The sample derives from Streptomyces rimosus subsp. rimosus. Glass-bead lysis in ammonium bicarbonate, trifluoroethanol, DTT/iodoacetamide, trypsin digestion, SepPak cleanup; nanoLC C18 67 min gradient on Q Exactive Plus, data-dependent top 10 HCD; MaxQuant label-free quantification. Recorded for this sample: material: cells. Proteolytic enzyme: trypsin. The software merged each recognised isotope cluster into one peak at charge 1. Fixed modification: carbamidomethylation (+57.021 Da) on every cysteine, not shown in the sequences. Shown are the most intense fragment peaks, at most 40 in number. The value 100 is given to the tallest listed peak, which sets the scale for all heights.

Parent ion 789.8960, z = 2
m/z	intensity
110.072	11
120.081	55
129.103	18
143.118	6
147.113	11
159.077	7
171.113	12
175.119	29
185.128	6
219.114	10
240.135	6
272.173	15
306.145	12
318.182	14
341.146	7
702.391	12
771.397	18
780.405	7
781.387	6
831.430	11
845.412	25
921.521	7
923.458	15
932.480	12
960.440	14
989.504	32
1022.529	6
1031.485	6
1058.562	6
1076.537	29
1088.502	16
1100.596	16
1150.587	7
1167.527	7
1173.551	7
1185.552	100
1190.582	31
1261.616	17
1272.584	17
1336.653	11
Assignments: 175.12: y1+ +R, 702.39: y7+, 831.43: y8+ +E, 932.48: y9+ +T, 989.50: y10+ +G, 1076.54: y11+ +S, 1190.58: y12+ +N, 1261.62: y13+ +A, 171.11: b2+ +VA, 318.18: b3+ +F, 1173.55: y12-NH3+, 143.12: a2+, 781.39: prec-NH3++, 159.08: internal GT, 185.13: internal AI, 219.11: internal AF, 120.08: F immonium
Possible peptides:
#1 VAFANSGTEANSAAIR | 99%
Elemental formula: C66H107N21O24; Error: -1.5 ppm; Share of listed intensity explained: 45%; Bonds covered: 9 of 15; Taxon: Streptomyces rimosus; Neutral mass: 1577.777 Da